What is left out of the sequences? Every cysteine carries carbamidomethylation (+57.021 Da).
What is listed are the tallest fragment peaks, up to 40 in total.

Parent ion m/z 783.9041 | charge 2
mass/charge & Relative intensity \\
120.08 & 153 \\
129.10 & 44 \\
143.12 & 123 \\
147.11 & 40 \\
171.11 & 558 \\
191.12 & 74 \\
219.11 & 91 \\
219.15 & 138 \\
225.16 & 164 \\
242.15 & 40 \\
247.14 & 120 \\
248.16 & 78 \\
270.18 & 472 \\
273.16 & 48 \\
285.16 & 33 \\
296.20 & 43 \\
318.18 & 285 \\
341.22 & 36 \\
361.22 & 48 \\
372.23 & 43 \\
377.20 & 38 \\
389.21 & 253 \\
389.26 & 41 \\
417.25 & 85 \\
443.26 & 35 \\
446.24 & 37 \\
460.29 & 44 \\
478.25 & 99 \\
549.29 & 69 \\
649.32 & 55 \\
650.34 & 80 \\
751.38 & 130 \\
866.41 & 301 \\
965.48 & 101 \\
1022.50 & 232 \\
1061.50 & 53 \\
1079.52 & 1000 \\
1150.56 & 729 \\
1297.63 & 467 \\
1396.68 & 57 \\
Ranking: {"VAVFAGGVDTTATETK": "99%"}
Modifications: none
Chemical formula: C68H111N17O25
Mass error: -0.0 ppm
Bond coverage: 14 of 15
Taxon: Arabidopsis thaliana
Neutral mass: 1565.794 Da
Order not fixed by the main ion series: V1-A2
Peak annotations: y11 at 1079.52, y12 at 1150.56, b2 at 171.11, b3 at 270.18, y13 at 1297.63, y8 at 866.41, int(AVF) at 318.18, y10 at 1022.50, immonium F at 120.08, int(VF-CO) at 219.15, y7 at 751.38, a2 at 143.12, int(VF) at 247.14, y9 at 965.48, y4 at 478.25, int(FA) at 219.11, b4 at 417.25, y6 at 650.34, y2 at 248.16, int(FA-CO) at 191.12, y5 at 549.29, y13^2 at 649.32, y11-H2O at 1061.50, y1-H2O at 129.10, y1 at 147.11, y3 at 377.20, int(AGGV) at 285.16

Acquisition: The analysed material came from Arabidopsis thaliana. Experimental condition: strain: Col-0; material: root; treatment: biotin 150 µM, 1 h; extract: streptavidin pull-down of biotinylated proteins. The proteins were cleaved with trypsin. Mass spectrometer used: Q Exactive HF. The software merged each recognised isotope cluster into one peak at charge 1.